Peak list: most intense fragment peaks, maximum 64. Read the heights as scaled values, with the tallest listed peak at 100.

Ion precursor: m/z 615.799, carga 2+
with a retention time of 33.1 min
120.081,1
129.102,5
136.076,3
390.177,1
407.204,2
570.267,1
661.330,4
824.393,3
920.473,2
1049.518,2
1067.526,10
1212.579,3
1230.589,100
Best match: YSRYPPREY
How sure: 99%
Formula: C57H79N15O16; Theoretical neutral mass: 1229.5829 Da; Taxon: Homo sapiens; Order not shown by the fragments: S2-R3, P5-R7
Fragment ions:
m/z 661.33: y5
m/z 824.39: y6
m/z 1067.53: y8
m/z 407.20: b3
m/z 570.27: b4
m/z 920.47: b7
m/z 1049.52: b8
m/z 390.18: b3-NH3
m/z 1230.59: precursor
m/z 136.08: imm(Y)

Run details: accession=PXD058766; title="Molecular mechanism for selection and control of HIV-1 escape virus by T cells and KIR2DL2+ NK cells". The study covers Homo sapiens and Human immunodeficiency virus 1. Conditions of this sample: strain: CD4.221-C*12:02; material: B lymphoblastoid cells; treatment: HIV-1 NL4-3 PolV472A infection; genotype: virus Pol V472A mutant; time: 3 days post infection; extract: HLA class I peptides (W6/32 immunoprecipitation); fraction: odd fraction pool. No protease was added before measurement. Spectra were acquired on Q Exactive HF.